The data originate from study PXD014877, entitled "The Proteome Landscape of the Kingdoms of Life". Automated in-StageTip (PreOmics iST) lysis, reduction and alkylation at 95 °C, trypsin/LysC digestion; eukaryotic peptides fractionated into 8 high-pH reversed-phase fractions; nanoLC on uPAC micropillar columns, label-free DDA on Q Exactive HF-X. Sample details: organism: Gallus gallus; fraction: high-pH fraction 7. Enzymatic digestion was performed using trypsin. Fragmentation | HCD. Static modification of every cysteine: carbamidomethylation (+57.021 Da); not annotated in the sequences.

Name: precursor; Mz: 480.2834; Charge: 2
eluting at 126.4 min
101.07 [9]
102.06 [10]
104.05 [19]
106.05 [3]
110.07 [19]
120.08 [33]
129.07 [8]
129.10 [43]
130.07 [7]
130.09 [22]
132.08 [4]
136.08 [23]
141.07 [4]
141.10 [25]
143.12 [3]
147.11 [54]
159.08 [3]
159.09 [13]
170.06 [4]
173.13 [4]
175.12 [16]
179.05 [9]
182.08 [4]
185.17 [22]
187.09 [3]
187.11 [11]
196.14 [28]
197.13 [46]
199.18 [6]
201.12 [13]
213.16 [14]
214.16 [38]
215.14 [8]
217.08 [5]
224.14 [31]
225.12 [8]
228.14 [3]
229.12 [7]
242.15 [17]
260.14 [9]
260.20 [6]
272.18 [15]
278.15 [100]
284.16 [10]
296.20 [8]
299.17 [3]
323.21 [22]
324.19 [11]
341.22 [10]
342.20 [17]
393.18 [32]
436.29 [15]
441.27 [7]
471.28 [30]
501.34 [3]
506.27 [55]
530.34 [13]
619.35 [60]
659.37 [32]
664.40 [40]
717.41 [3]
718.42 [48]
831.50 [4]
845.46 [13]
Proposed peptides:
1. QLVILDMK (prob. 0.99)
Mods: none
Calculated mass: 958.5521 Da
Intensity explained: 65%
Observed mass: 958.552 Da
Peptide ends: one end was not made by the enzyme
Assigned peaks: 147.11: y1+, 278.15: y2+, 393.18: y3+, 506.27: y4+, 619.35: y5+, 718.42: y6+, 831.50: y7+, 242.15: b2+, 341.22: b3+, 129.10: y1-H2O+, 130.09: y1-NH3+, 260.14: y2-H2O+, 224.14: b2-H2O+, 225.12: b2-NH3+, 323.21: b3-H2O+, 324.19: b3-NH3+, 436.29: b4-H2O+, 664.40: b6-H2O+, 101.07: a1+, 214.16: a2+, 471.28: parent-H2O++, 185.17: internal LV-CO, 201.12: internal LD-CO, 213.16: internal LV, 229.12: internal LD, 342.20: internal ILD, 441.27: internal VILD, 104.05: immonium M